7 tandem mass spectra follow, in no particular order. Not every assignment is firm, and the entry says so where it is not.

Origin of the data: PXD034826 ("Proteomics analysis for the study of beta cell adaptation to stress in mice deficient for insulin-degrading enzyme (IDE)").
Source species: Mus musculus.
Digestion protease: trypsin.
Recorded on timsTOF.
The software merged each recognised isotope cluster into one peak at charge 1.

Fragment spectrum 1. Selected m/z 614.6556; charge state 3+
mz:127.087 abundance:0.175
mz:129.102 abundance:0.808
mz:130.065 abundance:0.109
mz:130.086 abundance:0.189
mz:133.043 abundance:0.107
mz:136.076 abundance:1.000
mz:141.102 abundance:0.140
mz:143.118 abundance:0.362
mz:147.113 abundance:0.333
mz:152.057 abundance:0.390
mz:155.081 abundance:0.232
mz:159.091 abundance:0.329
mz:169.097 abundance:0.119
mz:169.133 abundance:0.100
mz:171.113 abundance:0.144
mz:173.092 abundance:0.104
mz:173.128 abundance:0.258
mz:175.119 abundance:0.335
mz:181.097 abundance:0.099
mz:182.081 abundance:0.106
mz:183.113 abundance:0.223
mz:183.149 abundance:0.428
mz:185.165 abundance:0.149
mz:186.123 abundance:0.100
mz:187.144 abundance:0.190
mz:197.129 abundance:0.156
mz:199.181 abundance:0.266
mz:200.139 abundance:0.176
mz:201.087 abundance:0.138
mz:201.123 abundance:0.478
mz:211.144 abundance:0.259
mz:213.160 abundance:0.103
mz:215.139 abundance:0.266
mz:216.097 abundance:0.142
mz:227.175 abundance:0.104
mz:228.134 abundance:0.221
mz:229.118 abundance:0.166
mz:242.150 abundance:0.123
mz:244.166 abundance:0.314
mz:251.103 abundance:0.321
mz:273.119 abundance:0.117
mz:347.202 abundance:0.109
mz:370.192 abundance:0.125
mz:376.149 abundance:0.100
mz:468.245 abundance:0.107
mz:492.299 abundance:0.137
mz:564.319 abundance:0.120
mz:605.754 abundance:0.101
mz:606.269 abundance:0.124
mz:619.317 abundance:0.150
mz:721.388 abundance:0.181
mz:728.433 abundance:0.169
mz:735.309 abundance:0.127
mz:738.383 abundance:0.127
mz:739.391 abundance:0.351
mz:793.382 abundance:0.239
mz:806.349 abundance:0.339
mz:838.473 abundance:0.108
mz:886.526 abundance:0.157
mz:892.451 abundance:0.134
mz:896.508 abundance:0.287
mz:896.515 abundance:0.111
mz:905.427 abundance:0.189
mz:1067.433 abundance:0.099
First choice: LSVQDPVVVVAEDSQEK (very high)
Annotation: y1-H2O (129.102); y1-NH3 (130.086); y1 (147.113); a2 (173.128); b2-H2O (183.113); b2 (201.123); y5 (606.269); b7-H2O (721.388); y6 (735.309); b7 (739.391); y7 (806.349); b8 (838.473); y8 (905.427)

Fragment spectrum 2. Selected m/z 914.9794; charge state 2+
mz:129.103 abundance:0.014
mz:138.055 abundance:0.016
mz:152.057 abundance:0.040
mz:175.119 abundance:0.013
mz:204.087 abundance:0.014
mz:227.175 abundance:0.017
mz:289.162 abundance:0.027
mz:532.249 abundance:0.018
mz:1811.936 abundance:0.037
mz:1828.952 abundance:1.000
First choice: ILISLATGNREEGGENR (high)
Annotation: y1 (175.119); b2 (227.175); y2 (289.162); y5 (532.249); precursor (1828.952)

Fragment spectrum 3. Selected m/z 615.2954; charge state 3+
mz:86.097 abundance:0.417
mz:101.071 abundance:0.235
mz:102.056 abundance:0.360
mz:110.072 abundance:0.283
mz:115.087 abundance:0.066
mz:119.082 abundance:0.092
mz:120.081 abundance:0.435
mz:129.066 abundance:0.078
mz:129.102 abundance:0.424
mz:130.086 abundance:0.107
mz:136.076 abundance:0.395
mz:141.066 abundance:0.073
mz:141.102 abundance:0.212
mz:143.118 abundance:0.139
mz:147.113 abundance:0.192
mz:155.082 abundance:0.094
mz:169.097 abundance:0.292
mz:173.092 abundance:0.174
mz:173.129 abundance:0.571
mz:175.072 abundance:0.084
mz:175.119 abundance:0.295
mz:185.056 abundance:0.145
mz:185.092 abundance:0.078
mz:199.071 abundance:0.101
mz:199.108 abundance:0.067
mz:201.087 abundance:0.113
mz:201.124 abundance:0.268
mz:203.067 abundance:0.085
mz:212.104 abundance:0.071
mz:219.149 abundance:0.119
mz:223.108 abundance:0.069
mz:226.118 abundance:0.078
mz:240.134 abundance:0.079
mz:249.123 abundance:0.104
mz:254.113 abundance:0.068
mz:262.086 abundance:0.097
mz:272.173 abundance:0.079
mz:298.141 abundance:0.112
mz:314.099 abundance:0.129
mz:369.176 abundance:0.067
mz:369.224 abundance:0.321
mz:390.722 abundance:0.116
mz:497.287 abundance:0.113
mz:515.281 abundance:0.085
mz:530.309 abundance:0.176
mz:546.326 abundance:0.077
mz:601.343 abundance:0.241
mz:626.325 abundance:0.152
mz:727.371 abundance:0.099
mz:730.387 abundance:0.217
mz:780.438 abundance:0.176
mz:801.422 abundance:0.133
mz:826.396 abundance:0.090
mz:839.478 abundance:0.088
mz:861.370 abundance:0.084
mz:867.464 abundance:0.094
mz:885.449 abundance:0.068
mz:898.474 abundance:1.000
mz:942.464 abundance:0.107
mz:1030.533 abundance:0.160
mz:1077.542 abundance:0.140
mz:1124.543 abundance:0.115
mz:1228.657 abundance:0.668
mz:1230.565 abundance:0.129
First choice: EAAGTTAAAGTGGTTEQPPR (high)
Annotation: Imm-Q (101.071); a1 (102.056); a2 (173.092); y1 (175.119); b2 (201.087); b3-H2O (254.113); y2 (272.173); y3 (369.224); y4 (497.287); y5 (626.325); y6 (727.371); y8 (885.449); y9 (942.464)

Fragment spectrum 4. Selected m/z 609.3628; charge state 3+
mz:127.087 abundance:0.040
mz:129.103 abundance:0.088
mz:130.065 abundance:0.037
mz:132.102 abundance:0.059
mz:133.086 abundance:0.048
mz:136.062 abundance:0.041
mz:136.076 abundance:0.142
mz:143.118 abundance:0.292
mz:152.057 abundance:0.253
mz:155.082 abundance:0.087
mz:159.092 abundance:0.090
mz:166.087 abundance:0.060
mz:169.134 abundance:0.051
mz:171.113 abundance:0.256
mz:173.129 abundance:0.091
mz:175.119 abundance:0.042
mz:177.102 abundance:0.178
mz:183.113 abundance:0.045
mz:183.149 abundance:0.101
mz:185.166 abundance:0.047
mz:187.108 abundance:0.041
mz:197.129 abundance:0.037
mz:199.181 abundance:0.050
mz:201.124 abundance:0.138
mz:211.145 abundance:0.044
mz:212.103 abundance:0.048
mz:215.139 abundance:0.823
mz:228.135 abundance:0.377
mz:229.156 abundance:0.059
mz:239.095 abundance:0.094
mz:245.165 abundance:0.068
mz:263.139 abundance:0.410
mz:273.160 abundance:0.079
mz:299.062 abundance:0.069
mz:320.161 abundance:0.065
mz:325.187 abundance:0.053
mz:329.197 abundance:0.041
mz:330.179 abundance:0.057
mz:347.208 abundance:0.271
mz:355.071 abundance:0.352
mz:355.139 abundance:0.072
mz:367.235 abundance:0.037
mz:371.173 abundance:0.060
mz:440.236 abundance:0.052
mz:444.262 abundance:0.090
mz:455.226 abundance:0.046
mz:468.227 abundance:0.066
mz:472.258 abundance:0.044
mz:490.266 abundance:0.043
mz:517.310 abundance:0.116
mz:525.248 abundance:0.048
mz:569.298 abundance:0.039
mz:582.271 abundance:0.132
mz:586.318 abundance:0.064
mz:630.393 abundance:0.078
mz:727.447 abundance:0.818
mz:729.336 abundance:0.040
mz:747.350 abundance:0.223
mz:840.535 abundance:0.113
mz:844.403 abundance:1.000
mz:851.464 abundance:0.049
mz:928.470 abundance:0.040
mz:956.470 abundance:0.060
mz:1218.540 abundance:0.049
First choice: LSLSNAISTVLPLTQLR (high)
Annotation: a2 (173.129); y1 (175.119); b2-H2O (183.113); b2 (201.124); y4 (517.310); b6-NH3 (569.298); b6 (586.318); y5 (630.393); y6 (727.447); y7 (840.535)

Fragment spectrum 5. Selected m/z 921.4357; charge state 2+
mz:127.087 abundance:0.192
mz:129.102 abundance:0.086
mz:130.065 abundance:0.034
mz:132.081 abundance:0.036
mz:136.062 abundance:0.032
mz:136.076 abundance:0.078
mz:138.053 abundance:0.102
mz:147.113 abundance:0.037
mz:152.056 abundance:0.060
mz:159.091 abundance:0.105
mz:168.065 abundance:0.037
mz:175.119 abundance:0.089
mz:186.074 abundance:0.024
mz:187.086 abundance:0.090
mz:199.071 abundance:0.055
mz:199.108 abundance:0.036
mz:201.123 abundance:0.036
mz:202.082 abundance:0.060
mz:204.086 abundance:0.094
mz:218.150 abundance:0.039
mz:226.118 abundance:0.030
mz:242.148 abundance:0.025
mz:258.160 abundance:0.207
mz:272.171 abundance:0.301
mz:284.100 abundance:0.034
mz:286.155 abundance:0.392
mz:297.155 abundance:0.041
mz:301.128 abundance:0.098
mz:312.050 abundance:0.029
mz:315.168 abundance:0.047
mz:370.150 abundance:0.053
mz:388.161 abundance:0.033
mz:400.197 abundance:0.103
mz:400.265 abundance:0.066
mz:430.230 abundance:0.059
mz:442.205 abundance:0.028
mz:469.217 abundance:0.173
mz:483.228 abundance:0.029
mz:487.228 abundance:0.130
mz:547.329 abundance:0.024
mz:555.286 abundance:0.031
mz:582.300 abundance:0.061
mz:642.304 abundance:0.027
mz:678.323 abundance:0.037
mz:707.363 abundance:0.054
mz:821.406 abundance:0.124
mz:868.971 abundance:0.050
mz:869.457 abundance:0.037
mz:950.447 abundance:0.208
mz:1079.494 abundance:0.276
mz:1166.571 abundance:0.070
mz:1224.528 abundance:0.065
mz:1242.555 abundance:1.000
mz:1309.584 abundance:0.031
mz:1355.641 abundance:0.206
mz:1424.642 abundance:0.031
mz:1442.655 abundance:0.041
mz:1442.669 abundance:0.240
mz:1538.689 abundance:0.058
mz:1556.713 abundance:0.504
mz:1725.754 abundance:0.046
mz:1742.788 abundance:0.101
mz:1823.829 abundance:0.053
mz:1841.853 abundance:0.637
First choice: VWNSIYEENC[+57.0215]FKPR (very high)
Annotation: Imm-Y (136.076); Imm-W (159.091); y1 (175.119); internal SI (201.123); internal NS (202.082); a2 (258.160); y2 (272.171); b2 (286.155); internal NSI-H2O (297.155); internal WN (301.128); internal NSI (315.168); internal WNS-H2O (370.150); internal WNS (388.161); b3 (400.197); y3 (400.265); b4-H2O (469.217); b4 (487.228); y4 (547.329); b5-H2O (582.300); y10++ (678.323); y5 (707.363); y6 (821.406); y7 (950.447); y8 (1079.494); y9 (1242.555); y10 (1355.641); y11 (1442.669); y12-H2O (1538.689); y12 (1556.713); y13-NH3 (1725.754); y13 (1742.788); precursor (1841.853)

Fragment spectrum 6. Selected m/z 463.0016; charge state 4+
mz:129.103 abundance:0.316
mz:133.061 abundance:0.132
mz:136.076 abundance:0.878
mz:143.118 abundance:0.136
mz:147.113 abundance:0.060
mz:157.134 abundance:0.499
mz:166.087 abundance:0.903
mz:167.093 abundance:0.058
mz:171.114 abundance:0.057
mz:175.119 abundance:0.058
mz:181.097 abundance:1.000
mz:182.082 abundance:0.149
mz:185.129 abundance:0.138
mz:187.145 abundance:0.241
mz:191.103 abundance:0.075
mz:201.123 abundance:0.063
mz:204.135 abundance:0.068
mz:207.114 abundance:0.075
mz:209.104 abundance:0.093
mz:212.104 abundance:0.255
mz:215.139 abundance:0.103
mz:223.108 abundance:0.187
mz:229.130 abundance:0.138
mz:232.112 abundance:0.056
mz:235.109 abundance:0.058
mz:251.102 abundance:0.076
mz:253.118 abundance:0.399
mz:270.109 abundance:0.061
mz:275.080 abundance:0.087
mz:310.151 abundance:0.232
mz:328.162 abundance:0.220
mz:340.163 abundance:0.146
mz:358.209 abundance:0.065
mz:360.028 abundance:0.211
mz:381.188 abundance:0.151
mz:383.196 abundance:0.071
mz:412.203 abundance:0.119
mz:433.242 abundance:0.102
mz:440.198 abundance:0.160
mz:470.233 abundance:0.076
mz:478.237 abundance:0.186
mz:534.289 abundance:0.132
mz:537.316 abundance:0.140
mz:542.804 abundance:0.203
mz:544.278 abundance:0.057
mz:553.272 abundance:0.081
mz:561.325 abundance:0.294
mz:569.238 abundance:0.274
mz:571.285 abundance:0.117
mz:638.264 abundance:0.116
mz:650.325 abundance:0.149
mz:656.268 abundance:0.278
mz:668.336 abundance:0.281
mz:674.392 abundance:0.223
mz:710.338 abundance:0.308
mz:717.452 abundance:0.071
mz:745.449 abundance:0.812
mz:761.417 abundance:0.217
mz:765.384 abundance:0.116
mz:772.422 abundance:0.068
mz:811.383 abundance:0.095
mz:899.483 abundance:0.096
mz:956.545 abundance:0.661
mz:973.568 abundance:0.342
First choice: LGSFNLDKVSNSAEVIR (low)
Annotation: a2 (143.118); b2 (171.114); y1 (175.119); y10-H2O++ (542.804); y6 (674.392)

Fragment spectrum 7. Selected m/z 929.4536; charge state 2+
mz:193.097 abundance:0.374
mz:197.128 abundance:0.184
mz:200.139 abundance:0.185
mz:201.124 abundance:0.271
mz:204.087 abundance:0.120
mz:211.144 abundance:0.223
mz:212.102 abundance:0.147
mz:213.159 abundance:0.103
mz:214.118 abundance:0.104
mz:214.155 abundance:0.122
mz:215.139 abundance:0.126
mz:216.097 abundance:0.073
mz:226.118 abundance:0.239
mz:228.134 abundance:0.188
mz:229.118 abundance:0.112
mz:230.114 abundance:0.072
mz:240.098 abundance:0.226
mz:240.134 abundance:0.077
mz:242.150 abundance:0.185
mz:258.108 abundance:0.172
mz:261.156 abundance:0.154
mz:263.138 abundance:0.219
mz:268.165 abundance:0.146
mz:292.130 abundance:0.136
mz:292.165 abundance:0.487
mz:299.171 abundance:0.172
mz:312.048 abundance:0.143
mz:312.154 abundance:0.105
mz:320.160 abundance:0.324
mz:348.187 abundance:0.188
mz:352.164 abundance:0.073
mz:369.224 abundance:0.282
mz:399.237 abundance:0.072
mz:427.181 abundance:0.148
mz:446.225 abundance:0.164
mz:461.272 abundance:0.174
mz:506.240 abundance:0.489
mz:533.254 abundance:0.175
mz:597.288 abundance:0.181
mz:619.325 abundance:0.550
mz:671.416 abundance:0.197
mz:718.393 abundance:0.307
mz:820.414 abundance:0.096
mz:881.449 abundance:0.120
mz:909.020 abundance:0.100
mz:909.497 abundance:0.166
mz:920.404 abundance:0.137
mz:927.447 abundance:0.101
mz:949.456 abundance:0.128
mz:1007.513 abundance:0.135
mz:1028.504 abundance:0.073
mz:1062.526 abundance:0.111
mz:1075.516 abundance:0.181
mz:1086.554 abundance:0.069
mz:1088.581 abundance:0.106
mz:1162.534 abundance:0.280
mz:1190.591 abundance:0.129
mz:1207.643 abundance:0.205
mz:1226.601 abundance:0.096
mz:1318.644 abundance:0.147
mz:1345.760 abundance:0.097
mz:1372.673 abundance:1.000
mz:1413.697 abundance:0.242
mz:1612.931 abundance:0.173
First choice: [-17.0265]-QLSDLGAQLESSISPSDK (high)
Annotation: a2 (197.128); b3 (312.154); b4 (427.181); y4 (446.225); y5 (533.254); b6 (597.288); y8 (820.414); y9 (949.456); y10 (1062.526); y11 (1190.591); y13 (1318.644); y14-H2O (1413.697)